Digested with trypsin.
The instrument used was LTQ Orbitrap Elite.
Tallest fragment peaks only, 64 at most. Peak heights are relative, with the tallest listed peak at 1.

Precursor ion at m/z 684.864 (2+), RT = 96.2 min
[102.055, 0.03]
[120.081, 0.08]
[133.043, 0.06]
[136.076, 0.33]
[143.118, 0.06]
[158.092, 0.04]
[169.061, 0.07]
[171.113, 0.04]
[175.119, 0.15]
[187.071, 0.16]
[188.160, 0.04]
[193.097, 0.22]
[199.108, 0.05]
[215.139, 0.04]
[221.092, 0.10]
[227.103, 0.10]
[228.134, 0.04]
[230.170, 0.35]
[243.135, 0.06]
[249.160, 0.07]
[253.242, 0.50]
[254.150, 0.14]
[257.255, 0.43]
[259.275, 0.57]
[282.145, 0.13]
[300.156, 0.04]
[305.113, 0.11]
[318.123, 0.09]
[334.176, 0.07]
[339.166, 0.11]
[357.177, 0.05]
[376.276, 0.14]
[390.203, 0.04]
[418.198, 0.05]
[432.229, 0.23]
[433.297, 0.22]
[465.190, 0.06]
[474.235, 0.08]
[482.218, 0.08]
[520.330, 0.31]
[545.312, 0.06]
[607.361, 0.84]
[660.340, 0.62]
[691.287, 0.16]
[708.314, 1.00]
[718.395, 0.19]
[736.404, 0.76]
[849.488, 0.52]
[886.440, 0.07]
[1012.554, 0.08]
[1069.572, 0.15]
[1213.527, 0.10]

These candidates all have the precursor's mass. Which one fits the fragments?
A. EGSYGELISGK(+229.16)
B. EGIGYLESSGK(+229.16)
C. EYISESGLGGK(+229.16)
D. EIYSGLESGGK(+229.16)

The answer is EGIGYLESSGK(+229.16), option B. Matches among the b and y ions: 4 for A, 11 for B, 2 for C and 3 for D.

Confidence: confident
Peak identities: 102.06 (a1+), 136.08 (imm. Y), 143.12 (int. GI-CO), 169.06 (b2-H2O+), 171.11 (int. GI), 187.07 (b2+), 193.10 (int. GY-CO), 215.14 (int. LE-CO), 221.09 (int. GY), 228.13 (int. GIG), 230.17 (cleaved tag), 243.14 (int. LE), 282.15 (b3-H2O+), 300.16 (b3+), 334.18 (int. IGY), 339.17 (b4-H2O+), 357.18 (b4+), 376.28 (y1+), 433.30 (y2+), 520.33 (y3+), 607.36 (y4+), 718.40 (y5-H2O+), 736.40 (y5+), 849.49 (y6+), 1012.55 (y7+), 1069.57 (y8+)